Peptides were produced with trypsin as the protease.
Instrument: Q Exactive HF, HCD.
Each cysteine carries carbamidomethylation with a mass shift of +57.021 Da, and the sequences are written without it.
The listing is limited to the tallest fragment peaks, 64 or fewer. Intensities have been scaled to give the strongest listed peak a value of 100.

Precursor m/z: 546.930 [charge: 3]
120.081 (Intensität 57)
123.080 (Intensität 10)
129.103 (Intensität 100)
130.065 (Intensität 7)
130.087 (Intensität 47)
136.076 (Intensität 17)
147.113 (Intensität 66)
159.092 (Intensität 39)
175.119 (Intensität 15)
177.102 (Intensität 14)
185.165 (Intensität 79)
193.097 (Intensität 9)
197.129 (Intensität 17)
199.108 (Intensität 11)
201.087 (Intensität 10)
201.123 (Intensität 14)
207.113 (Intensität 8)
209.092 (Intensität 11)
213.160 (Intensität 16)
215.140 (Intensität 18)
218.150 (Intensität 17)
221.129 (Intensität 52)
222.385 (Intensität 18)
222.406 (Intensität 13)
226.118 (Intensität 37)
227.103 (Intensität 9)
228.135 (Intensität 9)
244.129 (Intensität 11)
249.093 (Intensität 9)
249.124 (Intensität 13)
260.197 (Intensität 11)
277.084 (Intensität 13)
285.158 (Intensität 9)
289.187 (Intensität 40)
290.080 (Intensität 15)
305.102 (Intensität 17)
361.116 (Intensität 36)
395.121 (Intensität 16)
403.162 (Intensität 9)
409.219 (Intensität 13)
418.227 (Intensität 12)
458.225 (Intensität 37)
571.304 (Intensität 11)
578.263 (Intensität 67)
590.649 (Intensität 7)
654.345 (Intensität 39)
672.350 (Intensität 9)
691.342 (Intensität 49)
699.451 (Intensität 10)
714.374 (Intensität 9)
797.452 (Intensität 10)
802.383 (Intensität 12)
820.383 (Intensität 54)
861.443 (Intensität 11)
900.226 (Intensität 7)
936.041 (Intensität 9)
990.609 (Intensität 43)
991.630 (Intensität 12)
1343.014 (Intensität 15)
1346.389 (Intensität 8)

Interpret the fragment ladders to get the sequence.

Neutral precursor mass: 1637.768 Da, from m/z 546.930 at charge 3+.

Beginning at water plus a proton (19.018), read the y ions from the C-terminus:
y1 147.113: +128.095 = K
y2 218.150: +71.037 = A
y3 289.187: +71.037 = A
y4 418.227: +129.040 = E
y5 578.263: +160.036 = C(+57.02)
y6 691.342: +113.079 = L/I
y7 820.383: +129.041 = E
Interval from the last y ion to the full peptide (MH+): 818.39 = a gap (residues unknown)

b series from the N-terminal end, starting value H+ (1.007):
b2 244.129: +243.122 = possibly D + K, or R + S (order not shown)
b4 458.225: +214.096 = possibly D + V (order not shown)
b5 571.304: +113.079 = L/I
b6 672.350: +101.046 = T

Across the two ladders, b 672.350 to the complement of y 820.383: 147.05 = M(+15.99)

What the steps support is {243.122}{214.096}LTM(ox)ELCEAAK; they leave the rest open. L = Leu or Ile.

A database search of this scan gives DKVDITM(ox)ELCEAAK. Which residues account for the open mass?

243.122: DK, 243.122 by calculation
214.096: VD, 214.095 by calculation
Whole peptide: calculated 1637.764 Da, measured 1637.768.

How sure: 99%
Assignments: 129.103 = y1-H2O, 130.087 = y1-NH3, 147.113 = y1, 201.123 = y2-NH3, 218.150 = y2, 226.118 = b2-H2O, 227.103 = b2-NH3, 244.129 = b2, 289.187 = y3, 361.116 = int CEA, 403.162 = int ELC, 418.227 = y4, 458.225 = b4, 571.304 = b5, 578.263 = y5, 654.345 = b6-H2O, 672.350 = b6, 691.342 = y6, 802.383 = y7-H2O, 820.383 = y7